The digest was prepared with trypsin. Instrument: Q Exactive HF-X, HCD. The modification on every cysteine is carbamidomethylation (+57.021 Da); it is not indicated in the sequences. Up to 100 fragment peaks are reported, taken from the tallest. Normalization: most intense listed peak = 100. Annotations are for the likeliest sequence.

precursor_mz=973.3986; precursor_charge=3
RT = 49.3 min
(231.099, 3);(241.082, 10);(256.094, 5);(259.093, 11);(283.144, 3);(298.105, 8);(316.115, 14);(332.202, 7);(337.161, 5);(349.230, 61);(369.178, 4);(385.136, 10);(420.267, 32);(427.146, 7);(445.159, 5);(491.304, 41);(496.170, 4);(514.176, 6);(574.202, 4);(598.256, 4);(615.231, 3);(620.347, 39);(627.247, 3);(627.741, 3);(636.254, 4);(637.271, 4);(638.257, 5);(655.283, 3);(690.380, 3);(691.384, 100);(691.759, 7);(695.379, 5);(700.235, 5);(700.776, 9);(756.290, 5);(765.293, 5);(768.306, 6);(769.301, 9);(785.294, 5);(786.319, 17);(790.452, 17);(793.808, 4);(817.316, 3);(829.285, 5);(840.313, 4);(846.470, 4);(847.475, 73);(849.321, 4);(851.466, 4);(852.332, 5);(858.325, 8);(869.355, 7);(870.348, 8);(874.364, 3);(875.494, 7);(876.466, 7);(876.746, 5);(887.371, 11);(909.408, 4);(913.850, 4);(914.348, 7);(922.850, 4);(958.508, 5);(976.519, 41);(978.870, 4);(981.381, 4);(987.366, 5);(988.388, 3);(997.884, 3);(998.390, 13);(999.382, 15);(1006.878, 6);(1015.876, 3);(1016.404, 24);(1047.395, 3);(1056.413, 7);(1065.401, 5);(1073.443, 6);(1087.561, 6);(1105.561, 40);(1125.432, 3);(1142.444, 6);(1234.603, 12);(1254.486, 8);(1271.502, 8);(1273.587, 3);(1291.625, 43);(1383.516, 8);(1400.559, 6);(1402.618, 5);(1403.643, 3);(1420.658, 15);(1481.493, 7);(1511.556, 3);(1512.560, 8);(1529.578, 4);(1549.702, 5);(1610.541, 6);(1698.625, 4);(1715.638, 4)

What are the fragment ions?
349.230 (y3) | 420.267 (y4) | 491.304 (y5) | 620.347 (y6) | 691.384 (y7) | 790.452 (y8) | 847.475 (y9) | 976.519 (y10) | 1105.561 (y11) | 1234.603 (y12) | 1291.625 (y13) | 1420.658 (y14) | 1549.702 (y15) | 337.161 (b3) | 598.256 (b6) | 655.283 (b7) | 786.319 (b8) | 887.371 (b9) | 1016.404 (b10) | 1073.443 (b11) | 332.202 (y3-NH3) | 958.508 (y10-H2O) | 1403.643 (y14-NH3) | 637.271 (b7-H2O) | 638.257 (b7-NH3) | 768.306 (b8-H2O) | 769.301 (b8-NH3) | 869.355 (b9-H2O) | 870.348 (b9-NH3) | 999.382 (b10-NH3) | 1056.413 (b11-NH3) | 1271.502 (b13-H3PO4) | 636.254 (b13-H3PO4 2+) | 1481.493 (b14-NH3) | 700.776 (b14-H3PO4 2+) | 1529.578 (b15-H3PO4) | 1610.541 (b15-NH3) | 765.293 (b15-H3PO4 2+) | 793.808 (b16-H3PO4 2+) | 1715.638 (b17-H3PO4) | 858.325 (b17-H3PO4 2+) | 922.850 (b18-H3PO4 2+) | 987.366 (b19-H3PO4 2+) | 1015.876 (b20-H3PO4 2+) | 231.099 (TE internal) | 241.082 (EE-H2O internal) | 259.093 (EE internal) | 298.105 (EEG-H2O internal) | 316.115 (EEG internal) | 369.178 (EAAP internal) | 445.159 (EEEG internal)

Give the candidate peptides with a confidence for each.
QAHSSSGMTEGS[+79.9663]EEEGEEEGVAEAAPAR[+6.0201]
Confidence: 99%

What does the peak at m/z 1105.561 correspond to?
The peak at m/z 1105.561 belongs to y11, i.e. the last 11 residues (EEGVAEAAPAR), charge 1+.

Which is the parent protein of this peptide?
Zinc finger protein 646 (ZNF646, O15015), residues 902 to 929.

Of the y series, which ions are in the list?
y3, y4, y5, y6, y7, y8, y9, y10, y11, y12, y13, y14 and y15.